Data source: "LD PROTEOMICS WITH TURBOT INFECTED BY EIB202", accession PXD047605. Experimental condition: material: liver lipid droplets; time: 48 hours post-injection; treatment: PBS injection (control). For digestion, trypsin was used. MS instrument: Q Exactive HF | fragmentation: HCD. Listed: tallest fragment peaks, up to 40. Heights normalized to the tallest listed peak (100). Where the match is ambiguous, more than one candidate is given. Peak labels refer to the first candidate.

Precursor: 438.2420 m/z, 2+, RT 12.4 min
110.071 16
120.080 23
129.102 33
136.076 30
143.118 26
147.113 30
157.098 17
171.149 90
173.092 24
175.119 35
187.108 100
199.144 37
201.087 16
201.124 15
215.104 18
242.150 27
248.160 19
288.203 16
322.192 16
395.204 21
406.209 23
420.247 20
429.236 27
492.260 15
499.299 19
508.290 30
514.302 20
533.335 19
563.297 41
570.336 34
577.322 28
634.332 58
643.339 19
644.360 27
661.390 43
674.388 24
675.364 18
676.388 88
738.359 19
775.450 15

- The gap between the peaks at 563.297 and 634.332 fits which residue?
  Gap 71.035: alanine (A), residue mass 71.037.

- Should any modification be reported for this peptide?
  Yes, list oxidation on M6.

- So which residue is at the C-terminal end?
  Arginine [R].

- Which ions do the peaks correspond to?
  y1 at 175.119 | y2 at 288.203 | y4 at 492.260 | y5 at 563.297 | y6 at 634.332 | b3 at 242.150 | y5-CH4SO at 499.299 | y6-CH4SO at 570.336 | precursor-H2O++ at 429.236

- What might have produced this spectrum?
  {"AGLAAM[Oxidation]GIR": "99%"}

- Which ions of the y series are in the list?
  y1, y2, y4, y5 and y6.

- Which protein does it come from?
  EF-hand domain-containing protein (slc25a24, A0A8D3BDL4), residues 64 to 72 (not unique: other genes encoding it, 1).

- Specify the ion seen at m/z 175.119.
  The peak at m/z 175.119 is the ion y1, which here means the last residue (R), charge 1+.

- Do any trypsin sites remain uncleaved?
  No, none.